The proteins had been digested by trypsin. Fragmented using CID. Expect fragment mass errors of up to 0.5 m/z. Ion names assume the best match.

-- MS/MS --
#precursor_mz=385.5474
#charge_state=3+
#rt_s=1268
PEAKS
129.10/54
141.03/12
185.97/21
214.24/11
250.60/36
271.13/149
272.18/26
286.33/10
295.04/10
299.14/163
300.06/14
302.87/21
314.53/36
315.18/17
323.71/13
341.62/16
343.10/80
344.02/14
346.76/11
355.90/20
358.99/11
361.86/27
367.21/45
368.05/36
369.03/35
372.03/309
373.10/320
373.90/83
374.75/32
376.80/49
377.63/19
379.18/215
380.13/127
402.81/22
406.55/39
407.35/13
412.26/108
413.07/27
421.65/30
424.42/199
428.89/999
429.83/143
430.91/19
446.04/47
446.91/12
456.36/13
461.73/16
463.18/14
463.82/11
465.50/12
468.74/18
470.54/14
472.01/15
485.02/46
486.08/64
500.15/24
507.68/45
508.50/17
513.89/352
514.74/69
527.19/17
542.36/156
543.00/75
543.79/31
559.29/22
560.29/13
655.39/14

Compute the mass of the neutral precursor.
1153.620 Da [(m/z − 1.00728) × 3].

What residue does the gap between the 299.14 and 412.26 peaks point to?
A gap of 113.12 fits leucine or isoleucine (L/I), residue mass 113.08.

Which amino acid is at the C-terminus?
Arginine, i.e. R.

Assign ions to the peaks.
- 500.15: y5
- 372.03: y7++
- 428.89: y8++
- 513.89: y10++
- 542.36: y11++
- 129.10: b2
- 185.97: b3
- 299.14: b4
- 412.26: b5
- 376.80: b8++
- 271.13: y2-H2O or a4
- 413.07: b5 iso1

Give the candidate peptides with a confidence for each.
{"AGGLLDKPGGNR": "99%"}

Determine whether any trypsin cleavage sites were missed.
None.

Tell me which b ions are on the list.
b2, b3, b4, b5 and b8.

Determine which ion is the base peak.
That's y8++ at m/z 428.89, in other words the last 8 residues (LDKPGGNR), charge 2+.

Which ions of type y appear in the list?
y5, y7, y8, y10 and y11.